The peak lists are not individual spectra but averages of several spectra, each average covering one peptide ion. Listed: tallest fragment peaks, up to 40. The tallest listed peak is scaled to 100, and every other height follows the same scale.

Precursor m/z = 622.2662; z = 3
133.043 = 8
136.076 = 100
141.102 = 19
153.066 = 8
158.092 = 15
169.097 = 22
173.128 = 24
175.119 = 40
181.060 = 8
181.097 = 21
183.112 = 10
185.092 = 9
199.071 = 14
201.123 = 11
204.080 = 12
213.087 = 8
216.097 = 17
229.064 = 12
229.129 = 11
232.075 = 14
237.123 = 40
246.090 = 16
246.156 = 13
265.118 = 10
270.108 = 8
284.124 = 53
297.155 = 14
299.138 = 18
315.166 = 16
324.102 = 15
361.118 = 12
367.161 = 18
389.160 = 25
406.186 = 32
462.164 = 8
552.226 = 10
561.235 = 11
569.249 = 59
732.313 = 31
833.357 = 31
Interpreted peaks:
136.076	Imm-Y
569.249	y_4
175.119	y_1
237.123	TY-CO internal
406.186	y_3
833.357	y_6
732.313	y_5
389.160	y_3-NH3
173.128	a_2
216.097	TN internal
246.090	NM internal
315.166	b_3
324.102	YC(+57.02) internal
158.092	y_1-NH3
297.155	b_3-H2O
232.075	C(+57.02)A internal
246.156	y_2
204.080	C(+57.02)A-CO internal
361.118	NMD internal
229.129	y_2-NH3
561.235	b_5
201.123	b_2
265.118	TY internal
183.112	b_2-H2O
552.226	y_4-NH3
185.092	P(+15.99)A internal
462.164	TNMD internal
133.043	Imm-C(cam)
Candidate: VTNMDP(+15.99)ADTATYYC(+57.02)AR 70%; or VTNM(+15.99)DPADTATYYC(+57.02)AR 30%

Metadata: Fragmentation used: HCD.